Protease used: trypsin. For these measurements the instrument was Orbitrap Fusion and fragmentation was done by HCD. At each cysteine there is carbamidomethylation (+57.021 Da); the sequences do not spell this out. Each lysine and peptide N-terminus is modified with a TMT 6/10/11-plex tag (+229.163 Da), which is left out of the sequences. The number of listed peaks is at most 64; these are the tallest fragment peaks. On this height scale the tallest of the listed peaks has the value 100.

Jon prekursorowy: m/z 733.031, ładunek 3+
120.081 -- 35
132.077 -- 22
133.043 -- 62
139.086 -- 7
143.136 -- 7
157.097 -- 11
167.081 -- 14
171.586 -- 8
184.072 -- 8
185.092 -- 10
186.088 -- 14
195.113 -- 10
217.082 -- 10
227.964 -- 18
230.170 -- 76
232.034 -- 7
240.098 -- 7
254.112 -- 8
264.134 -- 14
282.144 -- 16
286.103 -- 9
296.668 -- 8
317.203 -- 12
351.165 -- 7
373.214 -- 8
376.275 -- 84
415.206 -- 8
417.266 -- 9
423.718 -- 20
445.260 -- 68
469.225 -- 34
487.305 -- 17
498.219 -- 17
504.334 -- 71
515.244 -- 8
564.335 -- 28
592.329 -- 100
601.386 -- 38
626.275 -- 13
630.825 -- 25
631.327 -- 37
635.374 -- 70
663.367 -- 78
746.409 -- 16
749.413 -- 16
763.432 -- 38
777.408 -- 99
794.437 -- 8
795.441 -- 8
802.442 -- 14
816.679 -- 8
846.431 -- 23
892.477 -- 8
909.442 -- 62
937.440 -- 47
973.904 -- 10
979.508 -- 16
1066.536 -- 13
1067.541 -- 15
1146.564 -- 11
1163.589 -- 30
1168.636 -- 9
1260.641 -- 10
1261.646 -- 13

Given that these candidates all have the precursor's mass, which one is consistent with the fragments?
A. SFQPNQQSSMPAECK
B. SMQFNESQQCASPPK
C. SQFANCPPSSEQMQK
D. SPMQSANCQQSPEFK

It is C, SQFANCPPSSEQMQK.

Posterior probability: 99%
Ions assigned: 376.275 [y1]; 504.334 [y2]; 635.374 [y3]; 763.432 [y4]; 892.477 [y5]; 979.508 [y6]; 1066.536 [y7]; 1163.589 [y8]; 1260.641 [y9]; 630.825 [y9^2+]; 317.203 [b1]; 445.260 [b2]; 592.329 [b3]; 663.367 [b4]; 777.408 [b5]; 937.440 [b6]; 487.305 [y2-NH3]; 746.409 [y4-NH3]; 1146.564 [y8-NH3]; 417.266 [a2]; 564.335 [a3]; 749.413 [a5]; 909.442 [a6]; 157.097 [internal-PS-CO]; 167.081 [internal-PS-H2O]; 185.092 [internal-PS]; 186.088 [internal-AN]; 195.113 [internal-PP]; 217.082 [internal-SE]; 264.134 [internal-PPS-H2O]; 282.144 [internal-PPS]; 498.219 [internal-PPSSE]; 626.275 [internal-PPSSEQ]; 120.081 [immonium F]; 133.043 [immonium C(cam)]; 230.170 [tag ion]; 631.327 [y9^2+ iso1]; 1067.541 [y7 iso1]; 1261.646 [y9 iso1]